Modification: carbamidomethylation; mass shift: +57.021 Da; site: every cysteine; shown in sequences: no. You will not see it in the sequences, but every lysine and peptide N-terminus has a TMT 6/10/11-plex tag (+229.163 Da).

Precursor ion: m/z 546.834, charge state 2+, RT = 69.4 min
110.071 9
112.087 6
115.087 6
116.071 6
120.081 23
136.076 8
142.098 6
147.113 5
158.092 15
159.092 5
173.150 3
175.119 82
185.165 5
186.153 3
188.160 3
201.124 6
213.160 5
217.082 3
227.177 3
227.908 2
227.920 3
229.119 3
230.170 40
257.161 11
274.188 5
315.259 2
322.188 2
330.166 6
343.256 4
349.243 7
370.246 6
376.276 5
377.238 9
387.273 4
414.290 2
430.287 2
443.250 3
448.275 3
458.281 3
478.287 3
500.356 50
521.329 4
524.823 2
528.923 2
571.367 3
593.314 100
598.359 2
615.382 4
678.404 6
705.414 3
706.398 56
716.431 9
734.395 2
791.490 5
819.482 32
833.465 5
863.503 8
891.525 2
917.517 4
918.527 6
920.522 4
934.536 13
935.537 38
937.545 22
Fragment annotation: y1+ (175.12), y2+ (274.19), y3+ (387.27), y4+ (500.36), y5+ (615.38), y6+ (716.43), b1+ (377.24), b2+ (478.29), b3+ (593.31), b4+ (706.40), b5+ (819.48), y1-NH3+ (158.09), y2-NH3+ (257.16), y3-NH3+ (370.25), y5-NH3+ (598.36), a1+ (349.24), a4+ (678.40), a5+ (791.49), internal-LV-CO (185.17), internal-DI-CO (201.12), internal-LV (213.16), internal-TD (217.08), internal-IL (227.18), internal-DI (229.12), internal-TDI (330.17), internal-TDIL (443.25), immonium R-NH3 (112.09), immonium F (120.08), intact tag (230.17)
Ranked matches:
1. FTDILVR (confidence 99%)
Mods: only the fixed ones | Theoretical neutral mass: 1091.6542 Da | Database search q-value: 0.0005

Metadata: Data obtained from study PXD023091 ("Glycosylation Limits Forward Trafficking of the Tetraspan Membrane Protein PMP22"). Taxon: Homo sapiens. Conditions of this sample: strain: HEK293; material: cell lysate; treatment: anti-myc co-immunoprecipitation (PMP22 bait); extract: anti-myc immunoprecipitate; method: TMT 6-plex, MudPIT LC-MS/MS. For digestion, trypsin was used. Fragmentation used: HCD.